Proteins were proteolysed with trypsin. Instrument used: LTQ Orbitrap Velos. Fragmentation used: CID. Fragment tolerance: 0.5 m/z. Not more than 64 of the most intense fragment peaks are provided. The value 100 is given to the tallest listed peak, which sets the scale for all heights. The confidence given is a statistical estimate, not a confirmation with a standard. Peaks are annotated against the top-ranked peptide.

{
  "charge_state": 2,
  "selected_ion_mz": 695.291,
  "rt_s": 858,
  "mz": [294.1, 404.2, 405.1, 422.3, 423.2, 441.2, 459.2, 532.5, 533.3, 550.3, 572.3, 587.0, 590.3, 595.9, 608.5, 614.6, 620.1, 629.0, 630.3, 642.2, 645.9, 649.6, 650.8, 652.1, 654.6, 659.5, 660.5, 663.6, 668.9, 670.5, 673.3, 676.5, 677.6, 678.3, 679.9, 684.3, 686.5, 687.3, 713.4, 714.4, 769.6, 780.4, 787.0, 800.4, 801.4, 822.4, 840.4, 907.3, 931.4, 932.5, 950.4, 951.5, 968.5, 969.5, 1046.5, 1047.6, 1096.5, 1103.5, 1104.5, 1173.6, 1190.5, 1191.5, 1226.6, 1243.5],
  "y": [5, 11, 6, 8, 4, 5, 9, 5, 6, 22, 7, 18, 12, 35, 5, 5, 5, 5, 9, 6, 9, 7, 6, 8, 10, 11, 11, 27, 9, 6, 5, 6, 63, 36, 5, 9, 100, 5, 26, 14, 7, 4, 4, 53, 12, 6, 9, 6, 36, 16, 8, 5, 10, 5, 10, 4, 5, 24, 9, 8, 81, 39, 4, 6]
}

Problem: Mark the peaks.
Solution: {"294.1": "y2+", "404.2": "y3-H2O+", "422.3": "y3+", "441.2": "b5-H2O+", "459.2": "b5+", "533.3": "y4-NH3+", "550.3": "y4+", "572.3": "b6-H2O+", "587.0": "y10-H2O++", "590.3": "b6+", "595.9": "y10++", "686.5": "p-H2O++", "713.4": "y5+", "714.4": "y5+ isotope", "800.4": "y6+", "801.4": "y6+ isotope", "822.4": "b8-H2O+", "840.4": "b8+", "931.4": "y7+", "932.5": "y7+ isotope", "950.4": "b9-H2O+", "968.5": "b9+", "969.5": "b9+ isotope", "1046.5": "y8+", "1047.6": "y8+ isotope", "1096.5": "b10+", "1103.5": "y9+", "1104.5": "y9+ isotope", "1173.6": "y10-NH3+", "1190.5": "y10+", "1191.5": "y10+ isotope", "1226.6": "b11-NH3+", "1243.5": "b11+"}

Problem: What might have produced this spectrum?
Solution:
1. AQSGDMSYQQM[Oxidation]K (0.99)

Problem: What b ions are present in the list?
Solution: b5, b6, b8, b9, b10 and b11.

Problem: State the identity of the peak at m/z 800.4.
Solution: The ion at m/z 800.4 is y6+, corresponding to the last 6 residues (SYQQMK), charge 1+.